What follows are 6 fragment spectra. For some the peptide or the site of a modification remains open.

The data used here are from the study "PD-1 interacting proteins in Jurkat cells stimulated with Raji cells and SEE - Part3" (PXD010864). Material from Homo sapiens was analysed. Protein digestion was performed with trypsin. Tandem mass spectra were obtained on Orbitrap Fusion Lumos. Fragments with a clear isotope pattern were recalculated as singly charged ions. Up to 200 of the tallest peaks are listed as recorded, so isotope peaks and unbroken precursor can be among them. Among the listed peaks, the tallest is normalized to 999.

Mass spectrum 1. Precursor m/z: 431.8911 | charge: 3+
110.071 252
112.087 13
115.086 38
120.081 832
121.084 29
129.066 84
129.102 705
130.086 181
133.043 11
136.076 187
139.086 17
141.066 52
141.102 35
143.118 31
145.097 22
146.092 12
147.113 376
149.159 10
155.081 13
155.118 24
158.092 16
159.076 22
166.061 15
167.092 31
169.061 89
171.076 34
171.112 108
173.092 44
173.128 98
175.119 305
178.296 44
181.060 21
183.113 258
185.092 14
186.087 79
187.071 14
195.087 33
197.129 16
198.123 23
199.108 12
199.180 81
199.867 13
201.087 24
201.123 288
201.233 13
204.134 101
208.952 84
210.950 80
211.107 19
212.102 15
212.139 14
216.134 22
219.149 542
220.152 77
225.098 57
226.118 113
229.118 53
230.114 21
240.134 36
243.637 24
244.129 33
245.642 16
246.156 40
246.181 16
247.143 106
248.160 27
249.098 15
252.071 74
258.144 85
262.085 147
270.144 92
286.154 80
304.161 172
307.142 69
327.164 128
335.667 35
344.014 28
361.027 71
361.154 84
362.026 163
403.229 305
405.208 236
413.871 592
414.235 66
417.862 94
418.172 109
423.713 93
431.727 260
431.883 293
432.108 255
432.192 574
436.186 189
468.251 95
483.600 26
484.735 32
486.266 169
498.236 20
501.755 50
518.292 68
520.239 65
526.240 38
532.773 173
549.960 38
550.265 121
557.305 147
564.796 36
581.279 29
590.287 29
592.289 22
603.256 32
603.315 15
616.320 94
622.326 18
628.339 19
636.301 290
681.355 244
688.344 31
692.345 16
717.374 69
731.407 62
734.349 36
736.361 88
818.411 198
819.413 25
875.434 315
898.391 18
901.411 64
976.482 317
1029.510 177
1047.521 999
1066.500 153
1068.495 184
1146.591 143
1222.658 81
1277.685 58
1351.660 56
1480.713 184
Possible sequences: {"FVATGHGK(+57.02)YEK": 0.70, "anything else": 0.30}
Matched peaks: immonium H (110.071) | immonium F (120.081) | immonium F iso1 (121.084) | y1-H2O (129.102) | y1-NH3 (130.086) | immonium Y (136.076) | y1 (147.113) | y3-H2O++ (211.107) | int. ATG-H2O (212.102) | a2 (219.149) | a2 iso1 (220.152) | int. ATG (230.114) | b2 (247.143) | y2-H2O (258.144) | y4-NH3++ (304.161) | b7++ (335.667) | y10-H2O++ (564.796) | y5 (681.355) | y6 (818.411) | y6 iso1 (819.413) | y7 (875.434) | y8 (976.482) | y9-H2O (1029.510) | y9 (1047.521) | y10 (1146.591)

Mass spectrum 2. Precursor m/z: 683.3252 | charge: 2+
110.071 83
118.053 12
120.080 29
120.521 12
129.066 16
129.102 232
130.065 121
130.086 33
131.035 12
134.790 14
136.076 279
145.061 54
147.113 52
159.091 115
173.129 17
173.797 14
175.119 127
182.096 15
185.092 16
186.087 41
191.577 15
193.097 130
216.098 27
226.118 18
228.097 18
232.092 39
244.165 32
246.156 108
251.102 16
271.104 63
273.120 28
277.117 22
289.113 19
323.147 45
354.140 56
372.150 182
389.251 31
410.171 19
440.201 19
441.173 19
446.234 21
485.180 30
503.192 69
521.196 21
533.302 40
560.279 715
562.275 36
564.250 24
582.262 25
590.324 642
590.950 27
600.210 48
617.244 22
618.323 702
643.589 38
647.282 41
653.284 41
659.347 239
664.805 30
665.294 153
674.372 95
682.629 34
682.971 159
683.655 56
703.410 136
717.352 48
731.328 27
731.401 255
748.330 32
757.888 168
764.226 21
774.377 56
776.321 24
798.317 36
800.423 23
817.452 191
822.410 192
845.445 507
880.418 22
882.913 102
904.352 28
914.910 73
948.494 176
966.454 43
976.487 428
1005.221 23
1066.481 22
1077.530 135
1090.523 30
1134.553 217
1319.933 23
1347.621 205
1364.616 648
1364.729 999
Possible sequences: unidentified

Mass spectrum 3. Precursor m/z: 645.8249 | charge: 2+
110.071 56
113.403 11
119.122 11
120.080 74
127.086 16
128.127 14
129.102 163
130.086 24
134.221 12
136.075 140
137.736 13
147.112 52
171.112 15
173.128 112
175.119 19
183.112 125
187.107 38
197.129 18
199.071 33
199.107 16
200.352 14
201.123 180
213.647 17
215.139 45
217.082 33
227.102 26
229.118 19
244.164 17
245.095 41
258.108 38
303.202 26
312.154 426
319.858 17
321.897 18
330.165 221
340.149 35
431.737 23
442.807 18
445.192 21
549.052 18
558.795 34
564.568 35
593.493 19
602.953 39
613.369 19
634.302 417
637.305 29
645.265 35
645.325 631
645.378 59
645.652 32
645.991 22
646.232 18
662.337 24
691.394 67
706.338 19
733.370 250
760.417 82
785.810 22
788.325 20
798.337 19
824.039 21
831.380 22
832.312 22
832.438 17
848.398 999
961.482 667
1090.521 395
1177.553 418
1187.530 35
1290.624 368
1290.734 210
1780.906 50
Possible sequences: {"LSEIDVSS(+27.99)EGVK": 0.45, "LSEIDVS(+27.99)SEGVK": 0.45}
Positional isomers that this scan does not fully resolve.
Matched peaks for the leading candidate: y1-H2O (129.102) | y1-NH3 (130.086) | y1 (147.112) | a2 (173.128) | b2-H2O (183.112) | int. VS (187.107) | int. SE-H2O (199.071) | b2 (201.123) | int. SE (217.082) | int. ID (229.118) | y3 (303.202) | b3-H2O (312.154) | b3 (330.165) | int. SEID (445.192) | y6 (634.302) | prec-NH3++ (637.305) | y7 (733.370) | y8 (848.398) | y9 (961.482) | y10 (1090.521) | y11 (1177.553)

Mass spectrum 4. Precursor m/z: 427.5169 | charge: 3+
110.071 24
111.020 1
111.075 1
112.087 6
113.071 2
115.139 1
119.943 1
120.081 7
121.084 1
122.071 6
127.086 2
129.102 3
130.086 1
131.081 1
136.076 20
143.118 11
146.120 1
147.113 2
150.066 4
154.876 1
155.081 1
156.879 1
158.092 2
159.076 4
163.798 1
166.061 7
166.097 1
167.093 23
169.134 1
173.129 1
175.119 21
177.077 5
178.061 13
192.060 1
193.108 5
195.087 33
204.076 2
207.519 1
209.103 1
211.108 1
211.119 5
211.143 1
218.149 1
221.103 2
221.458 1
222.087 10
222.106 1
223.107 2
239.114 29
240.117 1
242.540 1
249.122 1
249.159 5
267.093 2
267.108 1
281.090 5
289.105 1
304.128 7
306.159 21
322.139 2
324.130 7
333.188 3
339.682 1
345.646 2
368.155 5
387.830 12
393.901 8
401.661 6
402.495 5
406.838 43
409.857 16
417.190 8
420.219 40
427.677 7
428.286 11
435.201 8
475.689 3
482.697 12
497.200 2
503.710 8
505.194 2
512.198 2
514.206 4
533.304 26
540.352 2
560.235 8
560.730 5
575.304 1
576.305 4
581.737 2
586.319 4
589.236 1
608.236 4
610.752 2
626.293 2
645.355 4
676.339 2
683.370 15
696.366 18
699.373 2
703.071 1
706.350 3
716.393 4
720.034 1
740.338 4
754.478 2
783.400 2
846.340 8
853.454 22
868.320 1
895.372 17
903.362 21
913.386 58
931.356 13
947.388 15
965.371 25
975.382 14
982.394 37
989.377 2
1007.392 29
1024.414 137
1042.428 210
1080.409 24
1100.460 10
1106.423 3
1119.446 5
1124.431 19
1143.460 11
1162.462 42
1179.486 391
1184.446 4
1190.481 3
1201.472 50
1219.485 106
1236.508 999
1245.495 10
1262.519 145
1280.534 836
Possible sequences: no reliable match

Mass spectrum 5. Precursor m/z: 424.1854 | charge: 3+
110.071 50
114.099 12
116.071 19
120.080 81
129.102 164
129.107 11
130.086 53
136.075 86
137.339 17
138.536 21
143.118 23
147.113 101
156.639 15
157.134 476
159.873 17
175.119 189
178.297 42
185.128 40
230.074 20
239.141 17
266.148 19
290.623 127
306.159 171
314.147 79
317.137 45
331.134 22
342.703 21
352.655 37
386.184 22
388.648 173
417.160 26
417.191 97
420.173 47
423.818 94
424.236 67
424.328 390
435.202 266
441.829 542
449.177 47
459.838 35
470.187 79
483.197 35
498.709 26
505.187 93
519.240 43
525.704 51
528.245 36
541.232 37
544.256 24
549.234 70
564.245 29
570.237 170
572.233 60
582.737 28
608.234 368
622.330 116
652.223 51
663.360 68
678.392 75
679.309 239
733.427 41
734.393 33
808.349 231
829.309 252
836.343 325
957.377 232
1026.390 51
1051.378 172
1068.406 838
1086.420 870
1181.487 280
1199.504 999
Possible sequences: none found

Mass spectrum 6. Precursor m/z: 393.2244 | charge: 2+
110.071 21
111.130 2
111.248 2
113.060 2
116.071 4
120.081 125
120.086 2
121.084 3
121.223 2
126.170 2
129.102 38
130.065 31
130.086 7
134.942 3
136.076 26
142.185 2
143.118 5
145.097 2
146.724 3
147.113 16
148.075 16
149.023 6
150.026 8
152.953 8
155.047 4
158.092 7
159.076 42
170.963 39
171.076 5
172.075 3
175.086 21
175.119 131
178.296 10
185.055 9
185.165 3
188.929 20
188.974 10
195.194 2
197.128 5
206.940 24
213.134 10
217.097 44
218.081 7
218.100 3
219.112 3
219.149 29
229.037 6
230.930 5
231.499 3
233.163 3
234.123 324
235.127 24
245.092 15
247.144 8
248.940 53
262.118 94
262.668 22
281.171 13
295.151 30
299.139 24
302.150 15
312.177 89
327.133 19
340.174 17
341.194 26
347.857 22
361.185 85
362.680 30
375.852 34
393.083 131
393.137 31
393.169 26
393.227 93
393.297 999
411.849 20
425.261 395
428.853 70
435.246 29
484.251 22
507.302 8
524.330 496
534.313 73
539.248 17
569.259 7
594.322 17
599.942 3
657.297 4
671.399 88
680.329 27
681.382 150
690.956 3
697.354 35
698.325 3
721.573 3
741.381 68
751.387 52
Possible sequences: {"AFAALHR": 0.65, "anything else": 0.35}
Matched peaks: immonium H (110.071) | immonium F (120.081) | immonium F iso1 (121.084) | y1-NH3 (158.092) | y1 (175.119) | b2 (219.112) | y2-NH3 (295.151) | y2 (312.177) | b4 (361.185) | prec++ (393.227) | y3 (425.261)